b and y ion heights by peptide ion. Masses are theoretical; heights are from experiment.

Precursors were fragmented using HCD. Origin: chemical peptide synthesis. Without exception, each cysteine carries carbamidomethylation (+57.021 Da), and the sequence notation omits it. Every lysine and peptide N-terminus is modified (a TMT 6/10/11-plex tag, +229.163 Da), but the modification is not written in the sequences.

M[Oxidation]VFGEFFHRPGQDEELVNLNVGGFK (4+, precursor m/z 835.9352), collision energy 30
<pre>
1303.139/40 <b(20)²⁺>
1246.118/40 <b(19)²⁺>
1189.575/170 <b(18)²⁺>
1132.554/200 <b(17)²⁺>
1083.020/210 <b(16)²⁺>
1077.625/50 <y(8)>
1026.478/170 <b(15)²⁺>
963.582/30 <y(7)>
961.956/20 <b(14)²⁺>
956.475/10 <b(6)>
902.118/110 <b(21)³⁺>
897.435/60 <b(13)²⁺>
869.095/170 <b(20)³⁺>
850.498/230 <y(6)>
839.922/10 <b(12)²⁺>
831.081/160 <b(19)³⁺>
809.406/30 <b(5)>
793.386/450 <b(18)³⁺>
755.372/140 <b(17)³⁺>
736.456/200 <y(5)>
722.349/320 <b(16)³⁺>
698.855/100 <b(9)²⁺>
684.654/240 <b(15)³⁺>
641.640/20 <b(14)³⁺>
637.387/1000 <y(4)>
620.805/10 <b(8)²⁺>
598.626/10 <b(13)³⁺>
580.366/220 <y(3)>
523.344/90 <y(2)>
376.276/140 <y(1)>
368.731/20 <y(5)²⁺>
</pre>

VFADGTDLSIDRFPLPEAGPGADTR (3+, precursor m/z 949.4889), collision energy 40
<pre>
1363.694/30 <b(11)>
1327.664/40 <y(13)>
1180.596/120 <y(12)>
1135.583/40 <b(9)>
1093.048/20 <y(21)²⁺>
1083.543/10 <y(11)>
1048.551/40 <b(8)>
970.459/130 <y(10)>
956.500/40 <y(18)²⁺>
939.004/10 <b(15)²⁺>
935.467/180 <b(7)>
873.406/10 <y(9)>
820.440/50 <b(6)>
760.401/20 <b(12)²⁺>
744.363/110 <y(8)>
742.386/80 <y(14)²⁺>
719.393/40 <b(5)>
673.326/50 <y(7)>
662.371/200 <b(4)>
616.305/30 <y(6)>
547.344/60 <b(3)>
485.733/10 <y(10)²⁺>
476.307/130 <b(2)>
329.239/260 <b(1)>
276.167/1000 <y(2)>
175.119/200 <y(1)>
</pre>

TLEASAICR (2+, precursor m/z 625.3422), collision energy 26
<pre>
1075.566/470 <b(8)>
919.467/690 <y(8)>
915.535/1000 <b(7)>
806.383/410 <y(7)>
802.451/880 <b(6)>
731.414/290 <b(5)>
677.340/820 <y(6)>
644.382/230 <b(4)>
606.303/220 <y(5)>
573.345/650 <b(3)>
519.271/100 <y(4)>
448.234/40 <y(3)>
444.302/270 <b(2)>
335.150/80 <y(2)>
331.218/580 <b(1)>
175.119/730 <y(1)>
</pre>

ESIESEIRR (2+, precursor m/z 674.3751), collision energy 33
<pre>
1173.631/494 <b(8)>
1017.530/118 <b(7)>
989.537/47 <y(8)>
904.446/271 <b(6)>
775.404/35 <b(5)>
688.371/188 <b(4)>
587.319/282 <b(8)²⁺>
559.329/47 <b(3)>
495.272/59 <y(8)²⁺>
444.304/118 <y(3)>
359.213/141 <b(1)>
331.220/35 <y(2)>
175.119/1000 <y(1)>
</pre>

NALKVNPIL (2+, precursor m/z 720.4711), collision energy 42
<pre>
1098.703/50 <b(6)>
984.661/20 <b(5)>
912.608/20 <y(6)>
885.592/70 <b(4)>
654.924/40 <b(8)²⁺>
598.382/150 <b(7)²⁺>
549.855/1000 <b(6)²⁺>
528.334/220 <b(3)>
492.834/200 <b(5)²⁺>
443.300/440 <b(4)²⁺>
415.250/260 <b(2)>
344.213/200 <b(1)>
342.239/50 <y(3)>
245.186/40 <y(2)>
</pre>

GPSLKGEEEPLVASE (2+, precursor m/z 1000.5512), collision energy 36
<pre>
1385.768/40 <b(9)>
1256.725/40 <b(8)>
1127.682/30 <b(7)>
998.640/10 <b(6)>
941.618/40 <b(5)>
927.025/20 <b(14)²⁺>
883.509/130 <b(13)²⁺>
847.990/330 <b(12)²⁺>
798.456/940 <b(11)²⁺>
741.914/890 <b(10)²⁺>
693.387/1000 <b(9)²⁺>
628.866/420 <b(8)²⁺>
584.361/50 <b(4)>
564.345/200 <b(7)²⁺>
405.198/20 <y(4)>
306.130/30 <y(3)>
235.092/160 <y(2)>
148.060/70 <y(1)>
</pre>

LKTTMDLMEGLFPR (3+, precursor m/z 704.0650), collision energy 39
<pre>
1410.676/30 <y(12)>
1208.580/30 <y(10)>
1077.540/60 <y(9)>
968.538/40 <b(13)²⁺>
962.513/210 <y(8)>
920.012/30 <b(12)²⁺>
849.429/110 <y(7)>
846.477/80 <b(11)²⁺>
789.935/390 <b(10)²⁺>
761.425/180 <b(9)²⁺>
718.388/130 <y(6)>
696.903/190 <b(8)²⁺>
631.383/290 <b(7)²⁺>
589.346/300 <y(5)>
574.841/1000 <b(6)²⁺>
532.324/20 <y(4)>
517.328/50 <b(5)²⁺>
451.807/150 <b(4)²⁺>
419.240/70 <y(3)>
401.284/80 <b(3)²⁺>
350.760/90 <b(2)²⁺>
343.254/110 <b(1)>
272.172/150 <y(2)>
175.119/140 <y(1)>
</pre>

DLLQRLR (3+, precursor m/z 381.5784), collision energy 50
<pre>
571.365/10 <b(3)>
458.281/90 <b(2)>
345.197/1000 <b(1)>
288.203/90 <y(2)>
175.119/340 <y(1)>
</pre>

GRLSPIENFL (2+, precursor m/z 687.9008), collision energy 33
<pre>
1243.700/10 <b(9)>
1096.631/160 <b(8)>
982.588/140 <b(7)>
853.546/80 <b(6)>
819.425/10 <y(7)>
732.393/50 <y(6)>
643.409/70 <b(4)>
622.353/750 <b(9)²⁺>
556.377/20 <b(3)>
548.819/1000 <b(8)²⁺>
522.256/10 <y(4)>
491.798/460 <b(7)²⁺>
443.293/30 <b(2)>
427.276/90 <b(6)²⁺>
393.213/20 <y(3)>
370.734/10 <b(5)²⁺>
279.170/170 <y(2)>
132.102/10 <y(1)>
</pre>

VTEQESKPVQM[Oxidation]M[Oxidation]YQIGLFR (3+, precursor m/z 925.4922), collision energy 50
<pre>
1260.720/30 <b(7)>
903.462/290 <b(6)>
896.499/240 <y(7)>
816.430/550 <b(5)>
792.953/100 <b(10)²⁺>
733.436/100 <y(6)>
728.924/140 <b(9)²⁺>
687.387/540 <b(4)>
679.390/70 <b(8)²⁺>
630.864/400 <b(7)²⁺>
605.377/160 <y(5)>
559.329/770 <b(3)>
492.293/250 <y(4)>
435.271/60 <y(3)>
430.286/520 <b(2)>
329.239/1000 <b(1)>
322.187/160 <y(2)>
175.119/830 <y(1)>
</pre>

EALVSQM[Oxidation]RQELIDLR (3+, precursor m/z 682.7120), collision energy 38
<pre>
886.499/10 <y(7)>
879.966/10 <b(13)²⁺>
857.493/10 <b(6)>
758.441/10 <y(6)>
729.434/20 <b(5)>
642.402/60 <b(4)>
629.398/20 <y(5)>
543.334/80 <b(3)>
521.804/30 <y(8)²⁺>
430.250/50 <b(2)>
403.230/10 <y(3)>
359.213/60 <b(1)>
288.203/1000 <y(2)>
175.119/140 <y(1)>
</pre>

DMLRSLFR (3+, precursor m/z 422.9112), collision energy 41
<pre>
589.322/140 <b(3)>
546.807/30 <b(7)²⁺>
522.303/460 <y(4)>
476.238/550 <b(2)>
473.273/50 <b(6)²⁺>
461.768/280 <y(7)²⁺>
435.271/180 <y(3)>
416.731/150 <b(5)²⁺>
396.248/40 <y(6)²⁺>
373.215/280 <b(4)²⁺>
345.197/1000 <b(1)>
339.706/30 <y(5)²⁺>
322.187/270 <y(2)>
218.139/10 <y(3)²⁺>
175.119/670 <y(1)>
</pre>